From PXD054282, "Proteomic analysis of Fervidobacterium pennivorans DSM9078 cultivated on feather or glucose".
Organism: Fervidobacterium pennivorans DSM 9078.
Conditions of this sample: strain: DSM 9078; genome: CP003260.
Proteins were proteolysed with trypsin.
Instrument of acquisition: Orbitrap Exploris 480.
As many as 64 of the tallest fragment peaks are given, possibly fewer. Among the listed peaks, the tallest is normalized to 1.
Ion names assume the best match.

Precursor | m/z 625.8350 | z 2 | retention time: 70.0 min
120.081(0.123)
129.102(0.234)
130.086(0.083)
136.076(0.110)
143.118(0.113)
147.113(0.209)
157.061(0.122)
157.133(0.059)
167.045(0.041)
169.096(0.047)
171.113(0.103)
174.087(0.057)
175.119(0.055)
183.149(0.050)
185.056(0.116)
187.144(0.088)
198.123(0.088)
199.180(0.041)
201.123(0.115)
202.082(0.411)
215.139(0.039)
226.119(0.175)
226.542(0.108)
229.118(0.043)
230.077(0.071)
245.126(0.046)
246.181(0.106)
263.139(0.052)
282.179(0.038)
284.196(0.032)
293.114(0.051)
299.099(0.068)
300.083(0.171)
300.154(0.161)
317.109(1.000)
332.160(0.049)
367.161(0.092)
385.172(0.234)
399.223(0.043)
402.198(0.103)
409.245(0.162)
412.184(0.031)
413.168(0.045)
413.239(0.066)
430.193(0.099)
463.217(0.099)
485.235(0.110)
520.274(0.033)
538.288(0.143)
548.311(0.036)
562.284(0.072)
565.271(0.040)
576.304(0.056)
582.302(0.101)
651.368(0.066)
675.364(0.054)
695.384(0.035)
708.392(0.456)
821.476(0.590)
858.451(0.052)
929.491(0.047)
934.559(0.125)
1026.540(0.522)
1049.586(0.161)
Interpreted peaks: y_1 (147.11) | y_2 (246.18) | y_3 (409.25) | y_4 (538.29) | y_5 (651.37) | y_6 (708.39) | y_7 (821.48) | y_8 (934.56) | y_9 (1049.59) | b_2 (202.08) | b_3 (317.11) | b_4 (430.19) | y_1-H2O (129.10) | y_1-NH3 (130.09) | y_4-H2O (520.27) | b_2-NH3 (185.06) | b_3-H2O (299.10) | b_3-NH3 (300.08) | b_4-H2O (412.18) | b_4-NH3 (413.17) | a_2 (174.09) | a_4 (402.20) | int. LG-CO (143.12) | int. LG (171.11) | int. DI-CO (201.12) | int. DI (229.12) | int. ND (230.08) | int. YV (263.14) | int. ILG (284.20) | int. EY (293.11) | int. GIE (300.15) | int. DILG (399.22) | int. LGIE (413.24) | int. GIEY (463.22) | Imm-Y (136.08)
Interpretation: SNDILGIEYVK [near certain, 99%]
Modified residues: none
Calculated monoisotopic mass: 1249.6554 Da
Intensity explained: 68%
Cleavages seen: 9 of 10
Source protein: tRNA(Met) cytidine acetate ligase (tmcAL, H9UEY4)
Position in protein: 161-171
Neutral mass: 1249.655 Da